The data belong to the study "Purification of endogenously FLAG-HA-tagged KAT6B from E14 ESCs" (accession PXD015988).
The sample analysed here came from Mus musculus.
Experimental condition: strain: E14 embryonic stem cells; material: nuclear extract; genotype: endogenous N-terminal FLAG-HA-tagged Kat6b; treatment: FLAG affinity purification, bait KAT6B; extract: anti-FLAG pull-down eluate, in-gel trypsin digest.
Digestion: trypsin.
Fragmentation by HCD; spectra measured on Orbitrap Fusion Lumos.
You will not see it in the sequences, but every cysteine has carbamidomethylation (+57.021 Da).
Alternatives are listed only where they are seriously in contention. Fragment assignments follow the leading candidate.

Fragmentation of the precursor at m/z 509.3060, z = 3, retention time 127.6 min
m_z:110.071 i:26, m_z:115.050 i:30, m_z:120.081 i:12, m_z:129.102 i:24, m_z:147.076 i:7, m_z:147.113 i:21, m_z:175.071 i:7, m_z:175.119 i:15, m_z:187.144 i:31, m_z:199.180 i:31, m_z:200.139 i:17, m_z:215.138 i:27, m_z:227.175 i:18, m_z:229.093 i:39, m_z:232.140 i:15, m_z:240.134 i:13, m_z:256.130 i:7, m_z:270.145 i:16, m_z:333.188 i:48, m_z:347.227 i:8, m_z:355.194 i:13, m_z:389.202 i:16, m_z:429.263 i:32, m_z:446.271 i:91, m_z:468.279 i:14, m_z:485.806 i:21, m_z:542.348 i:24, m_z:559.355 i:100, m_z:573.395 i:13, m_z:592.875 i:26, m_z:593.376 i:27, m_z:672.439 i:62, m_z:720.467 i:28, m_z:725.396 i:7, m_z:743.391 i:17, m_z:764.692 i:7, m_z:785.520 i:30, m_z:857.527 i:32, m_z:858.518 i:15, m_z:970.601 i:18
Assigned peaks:
| m/z | ion |
|---|---|
| 147.113 | y1 +K |
| 347.227 | y3 +SL |
| 573.395 | y5 +LL |
| 720.467 | y6 +F |
| 857.527 | y7 +H |
| 429.263 | y7^2 |
| 970.601 | y8 +L |
| 485.806 | y8^2 |
| 542.348 | y9^2 +L |
| 592.875 | y10^2 +T |
| 115.050 | b2 +GG |
| 229.093 | b3 +N |
| 129.102 | y1-18 |
| 110.071 | imm. H |
| 120.081 | imm. F |
| 593.376 | y10^2 M+1 |
Hits:
* GGNLTLLHFLLSLK	0.99
Molecular formula: C72H120N18O18 | Calculated mass: 1524.9028 Da | Precursor error: -4.3 ppm | Explained intensity: 38% | Order not fixed by the main ion series: S12-L13